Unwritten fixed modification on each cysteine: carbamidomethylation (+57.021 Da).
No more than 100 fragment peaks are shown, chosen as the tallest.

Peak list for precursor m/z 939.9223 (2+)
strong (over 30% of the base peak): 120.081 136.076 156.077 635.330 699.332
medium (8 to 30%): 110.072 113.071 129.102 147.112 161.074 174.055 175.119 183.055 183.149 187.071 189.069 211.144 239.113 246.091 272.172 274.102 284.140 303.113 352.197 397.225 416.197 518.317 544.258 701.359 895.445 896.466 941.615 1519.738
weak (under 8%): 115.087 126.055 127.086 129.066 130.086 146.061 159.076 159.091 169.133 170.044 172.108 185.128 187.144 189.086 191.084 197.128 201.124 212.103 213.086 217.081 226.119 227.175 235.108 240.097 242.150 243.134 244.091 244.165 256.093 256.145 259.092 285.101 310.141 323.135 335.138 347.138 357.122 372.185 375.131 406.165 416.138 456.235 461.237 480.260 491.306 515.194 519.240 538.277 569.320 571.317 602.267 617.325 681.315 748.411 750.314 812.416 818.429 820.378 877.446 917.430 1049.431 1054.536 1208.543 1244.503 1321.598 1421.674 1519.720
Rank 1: GMGESSFEELLPWLM(ox)H
Confidence in the match: confident, 99%
Could also be: nothing close
Elemental formula: C84H123N19O26S2
Calculated monoisotopic mass: 1877.8328 Da
Share of listed intensity explained: 46%
Neutral mass: 1877.830 Da
Specificity: one end was not made by the enzyme
Fragment annotation: 699.332 y5, 635.330 y5-CH4SO, 120.081 Imm-F, 156.077 y1, 303.113 y2, 397.225 internal-LPW, 416.197 y3, 544.258 internal-PWLM(ox), 110.072 Imm-H, 239.113 y2-CH4SO, 246.091 b3, 189.069 b2, 161.074 a2, 352.197 y3-CH4SO, 274.102 internal-GES, 285.101 y2-H2O, 256.093 internal-GES-H2O, 602.267 y4, 812.416 y6, 748.411 y6-CH4SO, 375.131 b4, 159.091 Imm-W, 1049.431 b10-H2O, 538.277 y4-CH4SO, 1054.536 y8, 347.138 a4, 357.122 b4-H2O

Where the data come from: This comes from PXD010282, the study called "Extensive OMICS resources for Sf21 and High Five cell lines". The study's record names Spodoptera frugiperda and Trichoplusia ni. The peptides result from digestion with trypsin. Fragment peaks have been charge-reduced to 1+ wherever their charge could be determined.